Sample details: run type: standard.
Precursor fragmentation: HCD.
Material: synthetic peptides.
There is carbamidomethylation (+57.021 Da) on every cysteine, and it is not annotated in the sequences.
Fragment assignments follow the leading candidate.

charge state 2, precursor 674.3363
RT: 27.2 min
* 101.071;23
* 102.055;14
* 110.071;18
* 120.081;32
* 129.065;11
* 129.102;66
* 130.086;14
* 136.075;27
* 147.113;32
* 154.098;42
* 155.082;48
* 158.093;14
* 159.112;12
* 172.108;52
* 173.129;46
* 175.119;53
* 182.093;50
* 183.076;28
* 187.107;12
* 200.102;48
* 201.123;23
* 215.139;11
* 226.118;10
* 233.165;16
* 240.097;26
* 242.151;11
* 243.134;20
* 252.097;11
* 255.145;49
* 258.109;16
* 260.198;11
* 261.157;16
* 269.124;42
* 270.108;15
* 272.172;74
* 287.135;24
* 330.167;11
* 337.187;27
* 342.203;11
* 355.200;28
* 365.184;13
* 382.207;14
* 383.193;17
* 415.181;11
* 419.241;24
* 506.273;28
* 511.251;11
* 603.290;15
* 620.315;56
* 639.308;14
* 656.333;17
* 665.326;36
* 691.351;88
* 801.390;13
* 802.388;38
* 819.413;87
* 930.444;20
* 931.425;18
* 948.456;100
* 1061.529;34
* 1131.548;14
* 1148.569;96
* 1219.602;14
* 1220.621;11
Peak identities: y(8) = 948.456, y(10) = 1148.569, y(6) = 691.351, y(7) = 819.413, y(2) = 272.172, y(5) = 620.315, y(1) = 175.119, a(2) = 172.108, b(2)-H2O = 182.093, y(2)-NH3 = 255.145, b(2) = 200.102, internal-SL-CO = 173.129, b(3)-H2O = 269.124, y(7)-NH3 = 802.388, p-H2O^2 = 665.326, y(9) = 1061.529, imm(F) = 120.081, y(4) = 506.273, b(2)-NH3 = 183.076, internal-EQ-H2O = 240.097, b(3) = 287.135, y(3) = 419.241, internal-SL = 201.123, a(1) = 101.071, y(8)-H2O = 930.444, internal-LE = 243.134, y(8)-NH3 = 931.425, b(4)-NH3 = 383.193, internal-EQ = 258.109, y(5)-NH3 = 603.290, b(3)-NH3 = 270.108, b(6)-H2O = 639.308, y(10)-NH3 = 1131.548, y(11) = 1219.602, b(4)-H2O = 382.207, imm(E) = 102.055, y(1)-NH3 = 158.093, internal-LE-CO = 215.139, b(5)-H2O = 511.251, internal-SLE = 330.167
Plausible peptides:
1. QASLEQANSFPR, probability 0.99
Elemental formula: C57H90N18O20
Monoisotopic mass: 1346.6579 Da
Share of listed intensity explained: 74%
Bonds covered: 11 of 11